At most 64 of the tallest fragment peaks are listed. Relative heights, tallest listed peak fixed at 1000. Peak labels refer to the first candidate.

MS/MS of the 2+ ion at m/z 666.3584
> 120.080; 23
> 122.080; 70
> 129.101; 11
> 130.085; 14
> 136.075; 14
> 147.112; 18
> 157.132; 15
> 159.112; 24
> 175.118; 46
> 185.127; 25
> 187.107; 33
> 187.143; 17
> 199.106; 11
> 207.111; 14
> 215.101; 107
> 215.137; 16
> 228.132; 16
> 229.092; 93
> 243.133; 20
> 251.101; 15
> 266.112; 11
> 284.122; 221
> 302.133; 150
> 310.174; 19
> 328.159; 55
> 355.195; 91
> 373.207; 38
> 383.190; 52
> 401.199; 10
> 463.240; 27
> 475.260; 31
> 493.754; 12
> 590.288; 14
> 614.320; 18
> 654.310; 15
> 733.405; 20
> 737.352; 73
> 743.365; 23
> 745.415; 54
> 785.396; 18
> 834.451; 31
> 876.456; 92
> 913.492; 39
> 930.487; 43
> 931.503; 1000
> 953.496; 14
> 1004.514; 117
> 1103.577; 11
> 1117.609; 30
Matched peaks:
147.112	y1
733.405	y7
834.451	y8
931.503	y9
1117.609	y11
215.101	b2
302.133	b3
401.199	b4
129.101	y1-H2O
130.085	y1-NH3
913.492	y9-H2O
284.122	b3-H2O
383.190	b4-H2O
187.107	a2
373.207	a4
199.106	int. PT
215.137	int. LE-CO
243.133	int. LE
Call: VDSVPTSSLEGIK
Certainty: 99%
Other candidates: none in contention
Molecular formula: C57H98N14O22
Monoisotopic mass: 1330.6980 Da
Mass error: +3.2 ppm
Intensity explained: 62%
Bond coverage: 6 of 12
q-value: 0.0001
Precursor neutral mass: 1330.702 Da

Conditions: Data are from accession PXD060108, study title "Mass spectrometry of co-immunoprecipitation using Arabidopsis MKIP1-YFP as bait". Material from Arabidopsis thaliana was analysed. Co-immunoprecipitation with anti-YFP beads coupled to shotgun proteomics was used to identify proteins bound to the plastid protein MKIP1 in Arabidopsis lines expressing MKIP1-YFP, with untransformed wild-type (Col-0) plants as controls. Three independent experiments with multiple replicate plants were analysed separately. The sample: strain: Col-0; extract: anti-YFP co-immunoprecipitate. Enzyme used for proteolysis: trypsin. MS instrument: Q Exactive. Multiply charged fragments may be listed at their singly charged m/z, since the data were charge-deconvoluted.